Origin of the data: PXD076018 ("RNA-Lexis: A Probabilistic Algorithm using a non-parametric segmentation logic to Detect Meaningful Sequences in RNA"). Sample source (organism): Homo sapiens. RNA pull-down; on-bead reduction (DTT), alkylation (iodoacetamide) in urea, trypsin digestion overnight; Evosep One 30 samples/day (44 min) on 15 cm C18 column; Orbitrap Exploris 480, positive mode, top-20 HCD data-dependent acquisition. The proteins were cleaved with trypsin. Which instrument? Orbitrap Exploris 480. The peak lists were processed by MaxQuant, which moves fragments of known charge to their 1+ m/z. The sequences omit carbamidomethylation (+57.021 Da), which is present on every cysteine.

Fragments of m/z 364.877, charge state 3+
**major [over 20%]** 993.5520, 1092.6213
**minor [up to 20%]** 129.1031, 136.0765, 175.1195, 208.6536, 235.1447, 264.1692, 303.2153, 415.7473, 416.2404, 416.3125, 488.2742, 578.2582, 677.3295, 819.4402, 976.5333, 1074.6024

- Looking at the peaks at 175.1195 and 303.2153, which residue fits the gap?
  The residue matching the gap of 128.0958 is lysine (K), residue mass 128.0950.

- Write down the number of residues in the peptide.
  The peptide has 8 residues.

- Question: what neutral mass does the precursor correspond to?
  Subtract 1.00728 from the m/z and multiply the result by 3: 1091.609 Da.

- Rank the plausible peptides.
  1) VYREELKR [almost certain, 98%]

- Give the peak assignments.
  m/z 136.0765: immonium Y
m/z 175.1195: y1
m/z 208.6536: y3^2
m/z 235.1447: a2
m/z 264.1692: y4-H2O^2
m/z 303.2153: y2
m/z 415.7473: y6^2
m/z 488.2742: y7-H2O^2
m/z 578.2582: int(YREE)
m/z 677.3295: b5
m/z 976.5333: y7-NH3
m/z 993.5520: y7
m/z 1092.6213: precursor

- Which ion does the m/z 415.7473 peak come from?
  The ion observed at m/z 415.7473 is y6^2. It represents the last 6 residues (REELKR), charge 2+.

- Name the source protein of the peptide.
  Annexin A1 (ANXA1, P04083), residues 155 to 162.